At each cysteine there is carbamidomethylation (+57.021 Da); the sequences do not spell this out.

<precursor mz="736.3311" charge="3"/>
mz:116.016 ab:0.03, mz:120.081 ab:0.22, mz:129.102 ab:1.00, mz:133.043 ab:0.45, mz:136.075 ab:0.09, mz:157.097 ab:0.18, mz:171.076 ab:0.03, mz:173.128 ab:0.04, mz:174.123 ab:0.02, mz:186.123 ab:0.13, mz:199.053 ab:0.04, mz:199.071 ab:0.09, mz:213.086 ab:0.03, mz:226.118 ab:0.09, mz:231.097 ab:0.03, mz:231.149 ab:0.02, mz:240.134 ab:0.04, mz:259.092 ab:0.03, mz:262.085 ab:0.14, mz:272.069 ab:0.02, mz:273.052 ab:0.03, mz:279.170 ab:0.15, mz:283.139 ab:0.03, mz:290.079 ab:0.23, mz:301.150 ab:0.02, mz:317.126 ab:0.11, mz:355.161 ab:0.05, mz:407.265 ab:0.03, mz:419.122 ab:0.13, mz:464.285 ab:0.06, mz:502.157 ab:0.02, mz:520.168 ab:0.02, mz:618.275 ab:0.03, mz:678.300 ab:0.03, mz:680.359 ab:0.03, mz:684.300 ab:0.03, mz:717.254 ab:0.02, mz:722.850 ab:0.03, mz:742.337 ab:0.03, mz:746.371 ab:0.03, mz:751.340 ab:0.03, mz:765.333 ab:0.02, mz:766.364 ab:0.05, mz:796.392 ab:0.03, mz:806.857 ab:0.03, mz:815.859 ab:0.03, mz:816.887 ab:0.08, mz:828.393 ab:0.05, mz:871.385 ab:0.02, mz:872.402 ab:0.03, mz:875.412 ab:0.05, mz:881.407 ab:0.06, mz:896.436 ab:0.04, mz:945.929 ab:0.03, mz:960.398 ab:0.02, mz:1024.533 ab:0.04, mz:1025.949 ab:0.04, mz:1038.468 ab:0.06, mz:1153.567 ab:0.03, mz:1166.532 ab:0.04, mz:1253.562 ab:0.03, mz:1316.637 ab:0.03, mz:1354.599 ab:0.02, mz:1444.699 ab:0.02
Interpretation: GVCEETSGAYEKTDTDGKFL, high
Modifications: only the fixed ones
Calculated monoisotopic mass: 2205.9736 Da
Mass error: -1.0 ppm
Bonds covered: 14 of 19
Protein: Protein AMBP (AMBP, P02760)
Location: 89-108
Organism: Homo sapiens
Measured neutral mass: 2205.971 Da
Stretches of unproven order: G1-V2, G8-A9, T13-D14, T15-D16, F19-L20
Identified fragments: 279.17 [y2], 407.27 [y3], 464.29 [y4], 680.36 [y6], 896.44 [y8], 1024.53 [y9], 1153.57 [y10], 1316.64 [y11], 1444.70 [y13], 722.85 [y13^2+], 766.36 [y14^2+], 816.89 [y15^2+], 881.41 [y16^2+], 945.93 [y17^2+], 1025.95 [y18^2+], 684.30 [y18^3+], 157.10 [b2], 317.13 [b3], 872.40 [y16-18^2+], 129.10 [a2], 186.12 [internal-GK], 213.09 [internal-ET-18], 231.10 [internal-ET], 259.09 [internal-EE], 262.09 [internal-CE-28], 272.07 [internal-CE-18], 290.08 [internal-CE], 301.15 [internal-DGK], 419.12 [internal-CEE], 520.17 [internal-CEET], 120.08 [immonium F], 133.04 [immonium C(cam)], 136.08 [immonium Y]

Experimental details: The specimen is from Homo sapiens. MS2 fragmentation method: HCD.